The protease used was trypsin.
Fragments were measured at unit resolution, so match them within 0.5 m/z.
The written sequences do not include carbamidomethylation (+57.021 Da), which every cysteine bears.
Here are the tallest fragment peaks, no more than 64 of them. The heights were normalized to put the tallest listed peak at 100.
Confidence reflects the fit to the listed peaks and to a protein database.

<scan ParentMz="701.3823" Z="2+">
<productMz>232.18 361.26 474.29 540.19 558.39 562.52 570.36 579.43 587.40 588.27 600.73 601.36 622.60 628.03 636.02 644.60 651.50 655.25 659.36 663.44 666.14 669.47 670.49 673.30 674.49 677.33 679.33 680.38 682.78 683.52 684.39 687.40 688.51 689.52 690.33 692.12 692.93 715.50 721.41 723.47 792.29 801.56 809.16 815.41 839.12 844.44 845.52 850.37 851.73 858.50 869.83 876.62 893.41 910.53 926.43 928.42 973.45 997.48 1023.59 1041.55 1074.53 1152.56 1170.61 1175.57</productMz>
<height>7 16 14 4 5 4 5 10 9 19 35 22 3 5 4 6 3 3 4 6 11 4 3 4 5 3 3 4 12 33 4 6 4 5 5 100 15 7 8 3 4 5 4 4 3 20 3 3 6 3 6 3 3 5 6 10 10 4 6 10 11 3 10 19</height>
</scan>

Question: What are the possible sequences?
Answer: LLTTEEQLLEGR 0.99

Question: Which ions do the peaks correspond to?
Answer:
232.18  y2
361.26  y3
474.29  y4
558.39  b5
570.36  y5-NH3
579.43  y10-H2O²⁺
587.40  y5
588.27  y10²⁺
659.36  a6
687.40  b6
692.12  parent-H2O²⁺
715.50  y6
815.41  b7
844.44  y7
845.52  y7 isotope
910.53  b8-H2O
928.42  b8
973.45  y8
1023.59  b9-H2O
1041.55  b9
1074.53  y9
1152.56  b10-H2O
1170.61  b10
1175.57  y10

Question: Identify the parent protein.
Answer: Sodium/hydrogen exchanger 9 (CGI_10021109, K1RK09), residues 268 to 279 (not unique: other genes encoding it, 1).